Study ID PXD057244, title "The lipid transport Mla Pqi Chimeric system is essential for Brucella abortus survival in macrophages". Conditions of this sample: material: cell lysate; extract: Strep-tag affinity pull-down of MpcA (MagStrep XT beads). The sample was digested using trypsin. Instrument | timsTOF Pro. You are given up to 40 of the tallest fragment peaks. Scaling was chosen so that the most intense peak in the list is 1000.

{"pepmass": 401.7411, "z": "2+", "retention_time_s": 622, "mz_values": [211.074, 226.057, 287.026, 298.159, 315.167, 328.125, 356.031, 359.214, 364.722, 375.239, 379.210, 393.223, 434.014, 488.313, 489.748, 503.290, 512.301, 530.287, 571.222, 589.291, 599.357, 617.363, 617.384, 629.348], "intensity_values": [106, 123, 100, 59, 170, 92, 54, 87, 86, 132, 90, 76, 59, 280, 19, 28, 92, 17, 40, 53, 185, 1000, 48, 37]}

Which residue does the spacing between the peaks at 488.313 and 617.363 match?
Observed difference: 129.050. Matching residue: glutamate (E). Residue mass: 129.043.

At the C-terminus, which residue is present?
R (arginine).

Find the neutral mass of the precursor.
It comes to 801.468 Da, via (m/z − 1.00728) × 2.

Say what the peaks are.
315.167  b3+
364.722  y6-NH3++
375.239  y3+
393.223  parent-NH3++
488.313  y4+
599.357  y5-H2O+
617.363  y5+

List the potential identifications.
* GKEILSR 0.90